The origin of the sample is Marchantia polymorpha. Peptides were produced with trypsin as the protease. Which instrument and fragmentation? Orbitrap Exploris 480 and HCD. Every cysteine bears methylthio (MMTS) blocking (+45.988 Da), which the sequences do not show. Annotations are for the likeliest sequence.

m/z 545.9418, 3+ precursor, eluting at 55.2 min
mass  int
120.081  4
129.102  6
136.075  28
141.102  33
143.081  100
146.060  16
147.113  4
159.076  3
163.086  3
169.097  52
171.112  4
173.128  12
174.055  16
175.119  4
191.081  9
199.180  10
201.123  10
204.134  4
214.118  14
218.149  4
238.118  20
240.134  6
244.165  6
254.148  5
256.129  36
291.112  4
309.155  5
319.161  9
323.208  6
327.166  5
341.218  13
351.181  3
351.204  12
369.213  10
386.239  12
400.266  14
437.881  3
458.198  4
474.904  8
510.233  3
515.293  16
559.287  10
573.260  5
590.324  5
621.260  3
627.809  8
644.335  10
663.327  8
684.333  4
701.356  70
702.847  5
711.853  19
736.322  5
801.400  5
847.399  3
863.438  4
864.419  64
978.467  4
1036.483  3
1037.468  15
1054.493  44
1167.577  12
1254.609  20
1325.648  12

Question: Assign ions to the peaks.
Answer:
  147.113 y1
  244.165 y2
  400.266 y3
  515.293 y4
  644.335 y5
  701.356 y6
  351.181 y6 2+
  864.419 y7
  1054.493 y8
  1167.577 y9
  1254.609 y10
  627.809 y10 2+
  1325.648 y11
  663.327 y11 2+
  711.853 y12 2+
  474.904 y12 3+
  143.081 b2
  214.118 b3
  129.102 y1-H2O
  684.333 y6-NH3
  847.399 y7-NH3
  1036.483 y8-H2O
  1037.468 y8-NH3
  702.847 y12-H2O 2+
  141.102 int. AP-CO
  159.076 int. AS
  169.097 int. AP
  173.128 int. SI-CO
  201.123 int. SI
  238.118 int. PAS-H2O
  240.134 int. AAP
  256.129 int. PAS
  327.166 int. APAS
  369.213 int. PASI
  458.198 int. GEDR
  559.287 int. PASIW(kyn)
  136.075 imm. Y

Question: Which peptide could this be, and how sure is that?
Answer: AAAPASIW(kyn)YGEDRPK
Certainty: 0.90
Other possibilities: none in contention